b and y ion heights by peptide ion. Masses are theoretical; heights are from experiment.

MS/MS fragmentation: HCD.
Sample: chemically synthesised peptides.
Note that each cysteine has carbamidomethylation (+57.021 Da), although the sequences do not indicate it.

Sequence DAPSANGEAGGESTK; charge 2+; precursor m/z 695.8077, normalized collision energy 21
147.11	18 y1
248.16	17 y2
335.19	39 y3
521.26	23 y5
556.24	67 b6
578.28	51 y6
649.32	84 y7
742.30	43 b8
778.36	29 y8
813.34	33 b9
835.38	100 y9
1020.46	20 y11
1056.42	23 b12
1244.50	12 b14

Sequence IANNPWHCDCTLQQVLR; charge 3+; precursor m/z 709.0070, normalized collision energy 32
175.12	37 y1
185.13	49 b2
288.20	5 y2
299.17	16 b3
387.27	20 y3
413.21	6 b4
515.33	40 y4
643.39	74 y5
715.34	80 y11++
756.47	41 y6
808.38	19 y12++
856.90	100 y13++
913.92	27 y14++
919.41	8 b15++
970.95	39 y15++
1006.46	74 y16++
1017.55	27 y8
1132.58	21 y9
1292.61	53 y10
1429.67	32 y11

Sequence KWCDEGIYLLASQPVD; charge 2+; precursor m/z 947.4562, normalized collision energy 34
233.11	15 y2
330.17	100 y3
458.22	2 y4
475.21	2 b3
526.73	6 b8++
545.26	1 y5
583.27	6 b9++
590.24	6 b4
616.29	1 y6
719.28	1 b5
729.38	1 y7
776.30	3 b6
889.39	15 b7
1052.45	14 b8
1165.53	13 b9
1278.62	5 b10
1349.66	1 b11

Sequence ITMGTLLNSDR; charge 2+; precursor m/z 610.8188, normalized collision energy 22
175.12	4 y1
215.14	59 b2
290.15	2 y2
377.18	5 y3
403.20	7 b4
409.72	2 y7++
491.22	33 y4
503.75	78 y9++
504.25	27 b5
554.28	29 y10++
604.30	51 y5
617.33	14 b6
717.39	31 y6
730.42	4 b7
818.44	23 y7
875.46	62 y8
1006.50	100 y9
1107.55	26 y10

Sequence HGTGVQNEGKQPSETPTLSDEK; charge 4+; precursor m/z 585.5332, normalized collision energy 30
147.11	10 y1
195.09	9 b2
276.16	27 y2
290.65	8 b6++
353.16	17 b4
395.20	78 y7++
412.19	8 b8++
445.73	13 y8++
452.23	61 b5
478.21	19 y4
568.78	18 b11++
580.28	39 b6
591.30	23 y5
660.82	16 b13++
692.35	21 y6
694.33	15 b7
725.34	31 b14++
775.86	20 b15++
789.40	100 y7
823.37	13 b8
880.39	17 b9
880.42	17 y16++
890.45	13 y8
1019.49	8 y9
1203.57	10 y11

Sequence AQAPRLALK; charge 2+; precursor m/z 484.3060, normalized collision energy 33
147.11	48 y1
200.10	97 b2
260.20	14 y2
262.65	1 b5++
271.14	16 b3
319.19	4 b6++
331.23	4 y3
349.24	7 y6++
354.71	5 b7++
384.76	16 y7++
411.25	1 b8++
444.32	3 y4
448.79	14 y8++
524.29	5 b5
600.42	4 y5
637.38	7 b6
697.47	76 y6
708.42	41 b7
768.51	100 y7
821.50	34 b8
896.57	3 y8

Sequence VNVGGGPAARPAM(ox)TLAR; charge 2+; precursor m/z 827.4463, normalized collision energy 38
175.12	78 y1
214.12	100 b2
246.16	8 y2
313.19	7 b3
359.24	29 y3
370.21	3 b4
460.29	13 y4
484.25	3 b6
723.38	3 b9
775.41	11 y7
879.48	19 b10
1047.57	3 b12

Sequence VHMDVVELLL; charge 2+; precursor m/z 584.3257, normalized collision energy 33
132.10	8 y1
237.13	8 b2
245.19	18 y2
341.17	3 b6++
358.27	1 y3
368.18	5 b3
405.69	5 b7++
483.20	14 b4
582.27	34 b5
681.34	28 b6
810.38	100 b7
923.47	48 b8
1036.55	3 b9

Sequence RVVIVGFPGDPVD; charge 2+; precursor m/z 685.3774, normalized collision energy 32
134.04	1 y1
233.11	6 y2
256.18	1 b2
312.71	1 b6++
330.17	68 y3
355.25	3 b3
386.25	2 b7++
434.77	1 b8++
445.19	5 y4
468.33	10 b4
502.21	1 y5
520.80	2 b10++
567.40	20 b5
569.32	5 b11++
599.27	57 y6
618.86	1 b12++
624.42	15 b6
746.34	2 y7
771.49	95 b7
803.36	1 y8
868.54	1 b8
902.43	1 y9
925.56	7 b9
1040.59	100 b10
1137.64	1 b11

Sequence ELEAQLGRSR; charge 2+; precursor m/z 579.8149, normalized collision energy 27
175.12	22 y1
243.13	15 b2
262.15	9 y2
358.71	7 y6++
372.18	3 b3
394.23	100 y7++
458.75	20 y8++
475.27	10 y4
515.29	91 y9++
588.36	4 y5
684.36	4 b6
716.42	4 y6
787.45	3 y7
897.48	10 b8
916.50	4 y8
984.51	14 b9

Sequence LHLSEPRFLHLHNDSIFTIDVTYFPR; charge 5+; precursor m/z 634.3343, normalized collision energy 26
175.12	9 y1
251.15	2 b2
272.17	23 y2
291.66	8 y4++
342.18	17 y5++
391.71	4 y6++
419.24	56 y3
451.27	6 b4
570.63	2 b14+++
582.30	88 y4
599.64	21 b15+++
637.34	37 b16+++
677.36	13 b6
683.35	100 y5
686.36	34 b17+++
686.37	34 y11++
720.04	38 b18+++
730.04	6 y18+++
782.42	20 y6
796.08	88 b20+++
844.42	4 y14++
863.45	3 y21+++
897.45	22 y7
898.96	5 b15++
955.51	8 b16++
969.49	4 y16++
1029.04	6 b17++
1079.56	4 b18++
1193.62	11 b20++

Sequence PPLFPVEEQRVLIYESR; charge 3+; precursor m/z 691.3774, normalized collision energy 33
175.12	11 y1
195.11	3 b2
262.15	22 y2
308.20	9 b3
455.27	12 b4
554.26	2 y4
582.33	15 y9++
646.85	6 y10++
646.85	6 b11++
667.34	3 y5
703.40	2 b12++
711.37	5 y11++
760.91	6 y12++
780.43	5 y6
780.43	5 b7
809.43	100 y13++
879.49	4 y7
882.97	43 y14++
905.99	6 b15++
909.47	4 b8
939.51	29 y15++
988.04	48 y16++

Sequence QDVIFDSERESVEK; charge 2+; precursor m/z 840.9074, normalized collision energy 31
147.11	27 y1
244.09	62 b2
276.16	26 y2
343.16	100 b3
375.22	7 y3
456.25	14 b4
462.26	11 y4
482.24	2 y8++
539.75	2 y9++
591.30	4 y5
603.31	4 b5
613.29	11 y10++
653.80	2 b11++
669.83	13 y11++
718.34	4 b6
719.36	47 y12++
747.40	11 y6
767.85	8 b13++
776.88	7 y13++
876.44	5 y7
963.47	39 y8
1078.50	43 y9
1090.52	2 b9
1225.57	87 y10
1306.59	4 b11
1338.65	41 y11
1405.66	12 b12
1534.70	8 b13
1552.75	4 y13